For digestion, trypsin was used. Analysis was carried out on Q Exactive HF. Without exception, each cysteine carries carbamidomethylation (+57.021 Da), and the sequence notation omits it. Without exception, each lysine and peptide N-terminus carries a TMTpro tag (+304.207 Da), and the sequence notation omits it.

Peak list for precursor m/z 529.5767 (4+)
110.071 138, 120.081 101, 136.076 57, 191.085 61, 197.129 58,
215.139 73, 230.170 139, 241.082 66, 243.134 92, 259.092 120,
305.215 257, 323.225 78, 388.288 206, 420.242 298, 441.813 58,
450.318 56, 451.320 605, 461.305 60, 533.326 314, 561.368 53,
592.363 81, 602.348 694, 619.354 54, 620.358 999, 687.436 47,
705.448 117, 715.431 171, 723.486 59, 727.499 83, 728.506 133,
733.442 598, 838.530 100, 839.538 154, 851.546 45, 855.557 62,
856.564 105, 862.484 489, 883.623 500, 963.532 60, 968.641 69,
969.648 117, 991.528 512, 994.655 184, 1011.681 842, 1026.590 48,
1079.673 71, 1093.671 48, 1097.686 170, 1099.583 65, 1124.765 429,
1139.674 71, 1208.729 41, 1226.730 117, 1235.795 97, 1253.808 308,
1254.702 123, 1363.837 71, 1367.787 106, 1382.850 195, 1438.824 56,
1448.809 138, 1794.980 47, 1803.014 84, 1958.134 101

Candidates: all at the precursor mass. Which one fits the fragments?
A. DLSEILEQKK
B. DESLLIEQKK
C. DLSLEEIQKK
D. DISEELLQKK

DLSLEEIQKK, option C.

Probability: 99%
Peak assignments:
451.320,y1
883.623,y2
1011.681,y3
1124.765,y4
1253.808,y5
1382.850,y6
420.242,b1
533.326,b2
620.358,b3
733.442,b4
862.484,b5
991.528,b6
994.655,y3-NH3
1235.795,y5-H2O
602.348,b3-H2O
715.431,b4-H2O
592.363,a3
705.448,a4
963.532,a6
215.139,internal LE-CO
241.082,internal EE-H2O
243.134,internal LE
259.092,internal EE
561.368,internal QK
305.215,cleaved tag